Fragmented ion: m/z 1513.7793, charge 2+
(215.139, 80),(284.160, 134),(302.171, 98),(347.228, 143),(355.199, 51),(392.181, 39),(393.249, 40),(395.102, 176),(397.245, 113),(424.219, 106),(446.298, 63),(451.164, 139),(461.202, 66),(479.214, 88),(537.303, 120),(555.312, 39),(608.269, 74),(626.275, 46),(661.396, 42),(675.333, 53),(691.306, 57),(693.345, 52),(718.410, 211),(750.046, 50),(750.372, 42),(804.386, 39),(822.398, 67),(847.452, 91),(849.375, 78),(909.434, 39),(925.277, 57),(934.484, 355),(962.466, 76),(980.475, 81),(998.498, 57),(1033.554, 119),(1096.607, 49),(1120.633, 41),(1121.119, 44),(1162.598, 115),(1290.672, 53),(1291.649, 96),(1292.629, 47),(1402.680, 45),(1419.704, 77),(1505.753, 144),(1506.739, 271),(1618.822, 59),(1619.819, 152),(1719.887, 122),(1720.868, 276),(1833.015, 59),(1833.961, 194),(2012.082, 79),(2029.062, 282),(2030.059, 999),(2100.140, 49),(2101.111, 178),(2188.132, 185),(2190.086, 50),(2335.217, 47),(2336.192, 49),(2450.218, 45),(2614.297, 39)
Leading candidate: TLSIYNFSAPVLTLSQQ[+0.9840]EVSEGSQVTVK
Est. probability: 80%
Other possibilities: TLSIYNFSAPVLTLSQ[+0.9840]QEVSEGSQVTVK, probability 20%
Protein match: Intercellular adhesion molecule 1 (ICAM1, Q9ERF7); Protein positions: 304-331
Fragment ions under the best match: 215.139 is b2 | 284.160 is b3-18 | 302.171 is b3 | 347.228 is y3 | 355.199 is internal-SAPV | 397.245 is b4-18 | 446.298 is y4 | 661.396 is y6 | 675.333 is b6-17 | 718.410 is y7 | 822.398 is b7-17 | 847.452 is y8 | 909.434 is b8-17 | 934.484 is y9 | 980.475 is b9-17 | 1033.554 is y10 | 1162.598 is y11 | 1291.649 is y12 | 1402.680 is y13-17 | 1419.704 is y13 | 1506.739 is y14 | 1619.819 is y15 | 1720.868 is y16 | 1833.961 is y17 | 2012.082 is y19-18 | 2030.059 is y19 | 2101.111 is y20 | 2188.132 is y21 | 2335.217 is y22

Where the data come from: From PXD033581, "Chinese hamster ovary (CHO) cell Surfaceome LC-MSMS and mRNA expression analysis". Sample species: Cricetulus griseus. Experimental condition: strain: CHO cells; material: cells; extract: cell surface capture N-glycopeptides (biotin hydrazide, streptavidin, PNGaseF release). Digest: trypsin. The instrument in this experiment was Q Exactive HF-X.